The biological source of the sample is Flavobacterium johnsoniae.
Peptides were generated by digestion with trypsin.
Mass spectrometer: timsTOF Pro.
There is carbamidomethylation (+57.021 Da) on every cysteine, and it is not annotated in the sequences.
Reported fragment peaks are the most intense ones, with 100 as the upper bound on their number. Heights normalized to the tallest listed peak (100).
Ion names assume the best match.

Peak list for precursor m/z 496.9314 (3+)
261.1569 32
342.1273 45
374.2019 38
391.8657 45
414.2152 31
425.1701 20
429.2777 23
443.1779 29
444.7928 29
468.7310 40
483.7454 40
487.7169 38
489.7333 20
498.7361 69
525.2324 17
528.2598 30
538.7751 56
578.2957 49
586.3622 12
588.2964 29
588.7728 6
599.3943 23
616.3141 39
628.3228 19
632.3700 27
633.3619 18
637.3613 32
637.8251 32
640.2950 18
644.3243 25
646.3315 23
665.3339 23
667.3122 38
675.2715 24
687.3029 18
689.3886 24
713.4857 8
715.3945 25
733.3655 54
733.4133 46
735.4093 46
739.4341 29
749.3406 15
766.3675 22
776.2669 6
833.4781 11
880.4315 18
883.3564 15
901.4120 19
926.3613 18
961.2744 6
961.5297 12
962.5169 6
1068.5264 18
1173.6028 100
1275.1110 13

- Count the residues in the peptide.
  It has 13 residues.

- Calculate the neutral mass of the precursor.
  In daltons, 1487.772, from (m/z − 1.00728) × 3.

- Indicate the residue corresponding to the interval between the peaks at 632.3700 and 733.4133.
  The observed gap, 101.0433, agrees with the residue mass of threonine (T), 101.0477.

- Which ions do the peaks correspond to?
  y5 = 632.3700, y6 +T = 733.4133, y8 +EV = 961.5297, y9^2 +D = 538.7751, y10 +P = 1173.6028, y11^2 +T = 637.8251, b5 = 528.2598, y6-18 = 715.3945, y10-18^2 = 578.2957, int. TPDE = 443.1779

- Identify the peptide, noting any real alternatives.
  TLTPDEVTEEVKK
Confidence in the match: confident, 99%
Not ruled out: n/a

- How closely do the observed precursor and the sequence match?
  By calculation the m/z is 496.9312, which means an error of +0.3 ppm.

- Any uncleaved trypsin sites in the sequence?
  1, after K12.